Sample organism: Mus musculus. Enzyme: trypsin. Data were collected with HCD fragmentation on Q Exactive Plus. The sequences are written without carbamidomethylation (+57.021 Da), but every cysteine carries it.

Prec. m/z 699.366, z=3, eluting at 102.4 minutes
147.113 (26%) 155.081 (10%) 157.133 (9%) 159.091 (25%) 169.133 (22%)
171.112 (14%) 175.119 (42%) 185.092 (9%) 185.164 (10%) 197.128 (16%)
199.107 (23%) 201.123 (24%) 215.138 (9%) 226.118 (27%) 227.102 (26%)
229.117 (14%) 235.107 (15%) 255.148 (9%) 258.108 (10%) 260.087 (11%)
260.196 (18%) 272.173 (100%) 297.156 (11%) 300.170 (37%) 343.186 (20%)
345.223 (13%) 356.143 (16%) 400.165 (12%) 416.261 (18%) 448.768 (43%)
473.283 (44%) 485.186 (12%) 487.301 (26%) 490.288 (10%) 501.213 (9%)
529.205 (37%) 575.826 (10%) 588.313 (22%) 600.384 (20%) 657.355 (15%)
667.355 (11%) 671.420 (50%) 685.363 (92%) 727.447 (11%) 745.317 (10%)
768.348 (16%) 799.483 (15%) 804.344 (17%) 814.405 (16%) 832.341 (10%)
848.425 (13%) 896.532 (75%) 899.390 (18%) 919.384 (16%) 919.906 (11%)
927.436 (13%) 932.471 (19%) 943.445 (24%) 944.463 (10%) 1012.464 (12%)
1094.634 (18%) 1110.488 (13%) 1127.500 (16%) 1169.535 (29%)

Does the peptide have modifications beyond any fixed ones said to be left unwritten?
No modification to report.

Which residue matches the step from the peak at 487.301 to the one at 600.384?
The residue mass of leucine or isoleucine (L/I) is 113.084, which matches the gap of 113.083.

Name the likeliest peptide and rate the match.
1) GLPVSCTAESPTPQALAAGIR, probability 99%

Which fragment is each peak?
y9 896.53 | y7 671.42 | y9^2 448.77 | y1 175.12 | y5 487.30 | y6 600.38 | y11 1094.63 | y4 416.26 | y8 799.48 | b2 171.11 | y3 345.22 | internal PQA 297.16 | y10-H2O^2 490.29
Looks chimeric with: WIVPGGGMEPEEEPDGAAVR (3+), giving b2 300.17 | y5 473.28 | y6 588.31 | b7 667.36 | y7 685.36 | y8 814.41 | b9 927.44 | y9 943.45